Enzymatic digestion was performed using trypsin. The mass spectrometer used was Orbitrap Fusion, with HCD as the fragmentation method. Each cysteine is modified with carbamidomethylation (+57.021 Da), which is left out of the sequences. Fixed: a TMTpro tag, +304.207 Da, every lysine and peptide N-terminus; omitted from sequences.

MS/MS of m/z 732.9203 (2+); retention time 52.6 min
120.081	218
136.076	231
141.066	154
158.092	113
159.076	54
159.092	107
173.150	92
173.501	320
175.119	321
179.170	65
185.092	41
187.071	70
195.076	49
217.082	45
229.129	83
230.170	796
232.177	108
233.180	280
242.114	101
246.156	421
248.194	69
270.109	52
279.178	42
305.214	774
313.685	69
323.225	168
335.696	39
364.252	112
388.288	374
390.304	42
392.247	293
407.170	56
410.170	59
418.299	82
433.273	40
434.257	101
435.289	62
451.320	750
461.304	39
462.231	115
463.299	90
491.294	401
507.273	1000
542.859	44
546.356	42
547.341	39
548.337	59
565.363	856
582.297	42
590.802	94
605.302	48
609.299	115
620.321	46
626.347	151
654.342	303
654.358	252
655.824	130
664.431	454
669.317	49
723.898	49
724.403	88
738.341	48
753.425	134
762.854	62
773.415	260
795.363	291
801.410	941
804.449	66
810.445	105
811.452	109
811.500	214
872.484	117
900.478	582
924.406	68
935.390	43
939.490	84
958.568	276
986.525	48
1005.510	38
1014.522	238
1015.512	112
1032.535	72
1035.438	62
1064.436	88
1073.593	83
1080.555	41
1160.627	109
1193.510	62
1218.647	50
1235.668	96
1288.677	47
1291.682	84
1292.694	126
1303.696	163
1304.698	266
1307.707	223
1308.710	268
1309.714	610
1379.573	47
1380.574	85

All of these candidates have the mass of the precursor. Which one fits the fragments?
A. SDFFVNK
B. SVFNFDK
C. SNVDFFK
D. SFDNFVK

SDFFVNK (A). Matched fragment ions of the b and y series: 12 for A, 4 for B, 4 for C and 6 for D.

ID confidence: very high, 99%
Labelled peaks:
* 120.081 = imm F
* 305.214 = whole tag
* 364.252 = a(1)
* 392.247 = b(1)
* 410.170 = int(DFF)
* 451.320 = y(1)
* 507.273 = b(2)
* 548.337 = y(2)-NH3
* 565.363 = y(2)
* 626.347 = a(3)
* 654.342 = b(3)
* 664.431 = y(3)
* 724.403 = precursor-NH3^2+
* 773.415 = a(4)
* 801.410 = b(4)
* 811.500 = y(4)
* 872.484 = a(5)
* 900.478 = b(5)
* 958.568 = y(5)
* 986.525 = a(6)
* 1014.522 = b(6)
* 1073.593 = y(6)